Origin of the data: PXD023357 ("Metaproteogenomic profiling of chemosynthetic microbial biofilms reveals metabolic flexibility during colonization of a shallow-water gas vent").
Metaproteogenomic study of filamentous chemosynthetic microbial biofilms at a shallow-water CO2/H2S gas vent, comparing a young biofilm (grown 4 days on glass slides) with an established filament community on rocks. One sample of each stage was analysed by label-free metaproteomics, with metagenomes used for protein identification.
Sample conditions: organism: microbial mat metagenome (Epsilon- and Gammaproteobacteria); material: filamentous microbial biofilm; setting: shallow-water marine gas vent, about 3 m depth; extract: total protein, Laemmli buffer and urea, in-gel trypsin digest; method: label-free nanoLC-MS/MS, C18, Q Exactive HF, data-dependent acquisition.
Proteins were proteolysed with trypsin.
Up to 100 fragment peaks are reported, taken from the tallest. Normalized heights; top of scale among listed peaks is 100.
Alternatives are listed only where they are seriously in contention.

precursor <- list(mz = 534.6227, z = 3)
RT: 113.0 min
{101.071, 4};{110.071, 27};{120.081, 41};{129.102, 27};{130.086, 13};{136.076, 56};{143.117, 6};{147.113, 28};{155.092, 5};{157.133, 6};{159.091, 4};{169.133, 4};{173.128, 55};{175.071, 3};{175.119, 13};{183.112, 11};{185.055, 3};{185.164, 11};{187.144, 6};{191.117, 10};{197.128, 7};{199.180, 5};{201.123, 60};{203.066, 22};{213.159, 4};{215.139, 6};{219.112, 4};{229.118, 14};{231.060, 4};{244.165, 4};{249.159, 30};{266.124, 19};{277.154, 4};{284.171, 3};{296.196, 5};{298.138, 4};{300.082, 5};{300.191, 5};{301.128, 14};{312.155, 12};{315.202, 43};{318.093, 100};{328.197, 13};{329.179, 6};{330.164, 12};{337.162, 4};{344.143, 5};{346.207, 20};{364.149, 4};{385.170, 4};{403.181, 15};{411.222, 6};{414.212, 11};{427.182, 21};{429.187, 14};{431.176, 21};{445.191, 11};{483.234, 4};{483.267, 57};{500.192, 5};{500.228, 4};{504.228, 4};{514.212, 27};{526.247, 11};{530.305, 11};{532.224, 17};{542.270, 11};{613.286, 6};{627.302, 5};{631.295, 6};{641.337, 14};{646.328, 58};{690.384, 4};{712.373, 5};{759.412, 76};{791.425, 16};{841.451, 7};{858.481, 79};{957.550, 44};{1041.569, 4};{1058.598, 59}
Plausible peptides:
1) ISDDITVVLYHQAK, 99%
Mods: none
Chemical formula: C72H116N18O23
Calculated mass: 1600.8461 Da
Mass error: +0.1 ppm
Matched intensity: 78%
Backbone bonds with an ion: 10 of 13
Observed mass: 1600.846 Da
Assignments:
m/z 101.071: immonium Q
m/z 110.071: immonium H
m/z 129.102: y1-H2O
m/z 130.086: y1-NH3
m/z 136.076: immonium Y
m/z 147.113: y1
m/z 173.128: a2
m/z 175.071: internal-SD-CO
m/z 183.112: b2-H2O
m/z 185.055: internal-SD-H2O
m/z 185.164: internal-VL-CO
m/z 187.144: internal-IT-CO
m/z 197.128: internal-IT-H2O
m/z 201.123: b2
m/z 203.066: internal-SD
m/z 213.159: internal-VL
m/z 215.139: internal-IT
m/z 229.118: internal-DI
m/z 231.060: internal-DD
m/z 249.159: internal-LY-CO
m/z 266.124: internal-HQ
m/z 277.154: internal-LY
m/z 298.138: b3-H2O
m/z 300.082: internal-SDD-H2O
m/z 300.191: internal-TVV
m/z 301.128: internal-YH
m/z 312.155: internal-DIT-H2O
m/z 318.093: internal-SDD
m/z 328.197: y3-H2O
m/z 329.179: y3-NH3
m/z 330.164: internal-DIT
m/z 337.162: internal-HQA
m/z 344.143: internal-DDI
m/z 346.207: y3
m/z 403.181: a4
m/z 414.212: internal-LYH
m/z 429.187: internal-YHQ
m/z 431.176: b4
m/z 445.191: internal-DDIT
m/z 483.267: y4
m/z 500.228: internal-YHQA
m/z 526.247: b5-H2O
m/z 542.270: internal-LYHQ
m/z 627.302: b6-H2O
m/z 646.328: y5
m/z 759.412: y6
m/z 841.451: y7-NH3
m/z 858.481: y7
m/z 957.550: y8
m/z 1041.569: y9-NH3
m/z 1058.598: y9